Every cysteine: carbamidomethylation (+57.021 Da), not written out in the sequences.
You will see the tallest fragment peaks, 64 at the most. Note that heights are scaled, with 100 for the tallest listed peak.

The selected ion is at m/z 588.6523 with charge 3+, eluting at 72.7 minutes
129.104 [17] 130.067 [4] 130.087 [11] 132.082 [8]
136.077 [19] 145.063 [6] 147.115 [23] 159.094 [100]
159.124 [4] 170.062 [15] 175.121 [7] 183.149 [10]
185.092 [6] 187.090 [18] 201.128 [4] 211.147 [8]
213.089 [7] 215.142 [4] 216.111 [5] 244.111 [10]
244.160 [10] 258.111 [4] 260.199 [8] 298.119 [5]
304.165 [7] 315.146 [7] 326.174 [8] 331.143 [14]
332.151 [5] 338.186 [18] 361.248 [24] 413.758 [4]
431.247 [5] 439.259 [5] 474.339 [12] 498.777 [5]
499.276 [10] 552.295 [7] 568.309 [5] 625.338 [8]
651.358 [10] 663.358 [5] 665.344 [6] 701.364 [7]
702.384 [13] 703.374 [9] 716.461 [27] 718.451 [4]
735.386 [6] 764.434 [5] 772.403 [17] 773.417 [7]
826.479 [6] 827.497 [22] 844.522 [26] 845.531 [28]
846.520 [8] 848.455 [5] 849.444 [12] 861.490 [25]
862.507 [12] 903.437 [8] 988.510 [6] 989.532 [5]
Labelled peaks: 175.121 -> y1 +R, 338.186 -> y2 +Y, 651.358 -> y5 +VVD, 326.174 -> y5++, 764.434 -> y6 +L, 861.490 -> y7 +P, 431.247 -> y7++, 625.338 -> b6, 772.403 -> b7 +F, 903.437 -> b8 +M, 304.165 -> b6-H2O++, 136.077 -> imm(Y)
Likeliest peptide: KPSPSQFMPLVVDYR
Conf.: secure, 99%
Could also be: none in contention
Mods: none
Elemental formula: C81H126N20O22S
Theoretical neutral mass: 1762.9076 Da
Share of listed intensity explained: 19%
Bond coverage: 7 of 14
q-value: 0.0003
Taxon: Homo sapiens
Neutral mass: 1762.935 Da
Specificity: one end was not made by the enzyme

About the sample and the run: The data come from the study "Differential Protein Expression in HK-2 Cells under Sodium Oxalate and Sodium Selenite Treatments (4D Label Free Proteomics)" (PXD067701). The sample material stems from Homo sapiens. Recorded for this sample: strain: HK-2; material: cells; treatment: sodium oxalate. Protein cleavage by trypsin. Instrument: Q Exactive; fragmentation: HCD.